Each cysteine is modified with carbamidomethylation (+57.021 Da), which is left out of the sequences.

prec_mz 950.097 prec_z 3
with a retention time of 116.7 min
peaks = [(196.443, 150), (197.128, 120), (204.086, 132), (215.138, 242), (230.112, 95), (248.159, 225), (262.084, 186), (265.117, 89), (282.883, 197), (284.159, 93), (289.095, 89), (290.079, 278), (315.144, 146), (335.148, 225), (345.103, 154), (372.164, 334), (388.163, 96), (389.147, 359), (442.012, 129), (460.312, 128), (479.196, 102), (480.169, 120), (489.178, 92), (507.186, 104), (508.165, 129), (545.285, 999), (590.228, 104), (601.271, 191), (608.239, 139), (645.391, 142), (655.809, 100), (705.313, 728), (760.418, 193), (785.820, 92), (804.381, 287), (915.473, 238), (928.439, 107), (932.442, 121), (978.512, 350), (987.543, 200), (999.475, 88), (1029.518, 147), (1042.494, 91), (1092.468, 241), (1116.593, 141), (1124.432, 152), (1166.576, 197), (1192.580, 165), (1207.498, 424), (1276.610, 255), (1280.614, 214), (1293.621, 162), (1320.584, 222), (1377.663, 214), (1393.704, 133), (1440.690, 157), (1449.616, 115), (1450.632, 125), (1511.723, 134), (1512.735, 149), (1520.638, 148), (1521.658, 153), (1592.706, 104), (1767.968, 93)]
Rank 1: NAWQTPTTAANTAAELDCQVCPICR (0.99)
Mods: only the fixed ones | Chemical formula: C117H186N36O41S3 | Explained intensity: 38% | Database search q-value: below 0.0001 | Species: Sparus aurata | Precursor neutral mass: 2847.269 Da | Order taken from the database: N1-W3, Q4-T5, P6-A10, N11-A13, P22-I23, C24-R25
Fragment ions: 545.285 (y4), 705.313 (y5), 1207.498 (y9), 389.147 (int. LDC), 372.164 (b3), 804.381 (y6), 1092.468 (y8), 335.148 (y2), 1320.584 (y10), 601.271 (b5), 1520.638 (y12), 932.442 (y7), 1449.616 (y11), 388.163 (int. CQV), 1042.494 (b10)

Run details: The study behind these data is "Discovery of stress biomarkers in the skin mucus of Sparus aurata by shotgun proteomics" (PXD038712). The sample analysed here came from Sparus aurata. The sample: material: skin mucus; treatment: hypoxia. The digestion used trypsin. For these measurements the instrument was Q Exactive.